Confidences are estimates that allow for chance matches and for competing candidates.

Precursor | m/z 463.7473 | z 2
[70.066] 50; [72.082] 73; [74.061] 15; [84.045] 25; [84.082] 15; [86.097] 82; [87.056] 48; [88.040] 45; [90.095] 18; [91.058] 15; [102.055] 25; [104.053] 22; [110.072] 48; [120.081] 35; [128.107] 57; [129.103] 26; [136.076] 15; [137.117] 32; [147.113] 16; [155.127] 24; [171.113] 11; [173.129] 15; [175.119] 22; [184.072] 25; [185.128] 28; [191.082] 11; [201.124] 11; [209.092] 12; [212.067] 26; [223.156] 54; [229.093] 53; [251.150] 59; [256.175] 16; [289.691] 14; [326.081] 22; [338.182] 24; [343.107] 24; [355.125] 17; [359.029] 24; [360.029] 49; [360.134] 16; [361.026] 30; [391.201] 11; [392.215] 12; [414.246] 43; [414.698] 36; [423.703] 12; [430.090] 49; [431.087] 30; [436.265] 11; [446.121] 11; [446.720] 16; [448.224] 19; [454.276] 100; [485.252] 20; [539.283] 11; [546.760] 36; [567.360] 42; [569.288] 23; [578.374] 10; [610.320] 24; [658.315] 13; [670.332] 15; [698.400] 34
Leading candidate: NNMLPTTK[Label:13C(6)15N(2)]
Reliability: very strong
Modifications: a heavy SILAC label on K8
Chemical formula: C32[13C]6H67N9[15N]2O13S
Explained intensity: 33%
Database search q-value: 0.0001
From protein: Ribosome biogenesis protein NOP53 (CG1785, Q9W3C2)
Protein positions: 425-432
Measured neutral mass: 925.480 Da
Peak labels: 70.066 -> imm(P); 74.061 -> imm(T); 86.097 -> imm(L/I); 87.056 -> a1; 104.053 -> imm(M); 137.117 -> y1-H2O; 155.127 -> y1; 212.067 -> b2-NH3; 229.093 -> b2; 256.175 -> y2; 343.107 -> b3-NH3; 360.134 -> b3; 436.265 -> y4-H2O; 454.276 -> y4; 567.360 -> y5; 698.400 -> y6

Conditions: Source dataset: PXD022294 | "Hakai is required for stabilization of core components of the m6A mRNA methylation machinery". Taxon: Drosophila melanogaster. Experimental condition: strain: S2R+; material: cells; silac mix: Hakai knockdown (heavy) vs lacZ control knockdown (light), forward. The digestion used trypsin. Instrument: Q Exactive Plus; fragmentation: HCD.